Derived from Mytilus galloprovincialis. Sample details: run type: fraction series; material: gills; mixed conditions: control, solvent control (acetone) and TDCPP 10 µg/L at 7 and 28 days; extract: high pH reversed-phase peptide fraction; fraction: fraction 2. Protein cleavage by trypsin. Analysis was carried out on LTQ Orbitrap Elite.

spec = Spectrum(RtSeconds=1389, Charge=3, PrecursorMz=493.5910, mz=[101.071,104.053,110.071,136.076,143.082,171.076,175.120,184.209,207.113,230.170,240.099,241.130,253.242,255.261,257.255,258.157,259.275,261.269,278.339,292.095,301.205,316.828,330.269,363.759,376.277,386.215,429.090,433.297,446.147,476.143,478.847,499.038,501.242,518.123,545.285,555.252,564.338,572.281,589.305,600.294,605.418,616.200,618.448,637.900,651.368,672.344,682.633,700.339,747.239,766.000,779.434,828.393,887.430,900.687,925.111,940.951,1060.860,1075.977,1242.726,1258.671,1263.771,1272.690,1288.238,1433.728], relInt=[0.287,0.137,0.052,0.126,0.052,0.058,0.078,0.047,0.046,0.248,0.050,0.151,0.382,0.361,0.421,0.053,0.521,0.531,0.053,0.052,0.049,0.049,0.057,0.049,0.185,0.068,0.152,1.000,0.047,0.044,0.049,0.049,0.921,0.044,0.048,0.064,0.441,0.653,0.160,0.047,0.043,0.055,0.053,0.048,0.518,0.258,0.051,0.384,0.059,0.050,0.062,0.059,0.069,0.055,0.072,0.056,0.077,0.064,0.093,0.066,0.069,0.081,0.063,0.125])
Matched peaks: 376.277: y1; 433.297: y2; 564.338: y3; 651.368: y4; 779.434: y5; 258.157: b2; 386.215: b3; 501.242: b4; 572.281: b5; 700.339: b6; 828.393: b7; 241.130: b2-17; 555.252: b5-17; 672.344: a6; 101.071: immonium Q; 104.053: immonium M; 230.170: cleaved tag
ID: TRQDAQQSMGK(tmt)
Probability: 99%
Competing matches: none
PTMs: a TMT 6/10/11-plex tag on K11
Monoisotopic mass: 1477.7510 Da
Explained intensity: 53%
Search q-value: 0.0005
Protein: UTP--glucose-1-phosphate uridylyltransferase (MGAL_10B071031, A0A8B6ET33)
Species: Mytilus galloprovincialis
Neutral mass: 1477.751 Da
Stretches of unproven order: T1-R2